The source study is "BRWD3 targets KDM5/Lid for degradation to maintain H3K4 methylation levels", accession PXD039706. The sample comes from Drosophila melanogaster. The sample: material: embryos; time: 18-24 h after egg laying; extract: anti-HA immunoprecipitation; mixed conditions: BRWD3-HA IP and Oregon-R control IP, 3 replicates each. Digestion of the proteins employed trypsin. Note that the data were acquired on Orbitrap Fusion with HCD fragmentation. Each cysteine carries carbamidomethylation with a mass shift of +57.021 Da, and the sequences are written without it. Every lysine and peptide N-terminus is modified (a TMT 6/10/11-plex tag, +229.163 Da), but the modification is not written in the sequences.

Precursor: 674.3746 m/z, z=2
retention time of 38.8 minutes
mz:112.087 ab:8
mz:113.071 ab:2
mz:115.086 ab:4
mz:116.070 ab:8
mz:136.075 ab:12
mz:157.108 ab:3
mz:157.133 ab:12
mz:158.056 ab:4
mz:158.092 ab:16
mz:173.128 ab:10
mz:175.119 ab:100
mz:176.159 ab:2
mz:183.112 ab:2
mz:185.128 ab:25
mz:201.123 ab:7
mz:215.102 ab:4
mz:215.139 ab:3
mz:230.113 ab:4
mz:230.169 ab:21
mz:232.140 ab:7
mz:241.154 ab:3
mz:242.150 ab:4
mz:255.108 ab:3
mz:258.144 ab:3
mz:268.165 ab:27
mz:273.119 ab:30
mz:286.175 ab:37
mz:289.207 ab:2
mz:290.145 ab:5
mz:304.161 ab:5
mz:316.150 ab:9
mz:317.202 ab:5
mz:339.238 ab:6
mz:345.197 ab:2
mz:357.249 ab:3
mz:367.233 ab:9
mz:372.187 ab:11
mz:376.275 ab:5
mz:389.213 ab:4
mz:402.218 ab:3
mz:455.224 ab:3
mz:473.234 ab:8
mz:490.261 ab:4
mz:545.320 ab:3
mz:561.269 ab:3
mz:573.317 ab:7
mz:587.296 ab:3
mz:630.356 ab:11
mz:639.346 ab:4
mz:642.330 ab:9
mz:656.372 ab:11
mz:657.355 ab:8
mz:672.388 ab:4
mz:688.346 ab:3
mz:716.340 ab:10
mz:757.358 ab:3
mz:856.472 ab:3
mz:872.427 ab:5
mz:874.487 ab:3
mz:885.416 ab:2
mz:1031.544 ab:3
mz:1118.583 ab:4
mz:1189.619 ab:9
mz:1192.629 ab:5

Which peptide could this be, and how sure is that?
{"SAGQVTTIEGR": "99%"}

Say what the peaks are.
R-NH3 immonium = 112.09, y1-H2O = 157.11, y1-NH3 = 158.09, y1 = 175.12, cleaved tag = 230.17, y2 = 232.14, a1 = 289.21, b1 = 317.20, a4 = 545.32, b4 = 573.32, b5 = 672.39, b7-H2O = 856.47, b7 = 874.49, y10 = 1031.54

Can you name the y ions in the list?
y1, y2 and y10.

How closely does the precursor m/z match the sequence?
-0.8 ppm, based on a calculated m/z of 674.3751.

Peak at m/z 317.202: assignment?
The signal at m/z 317.202 corresponds to b1, namely the first residue (S), charge 1+.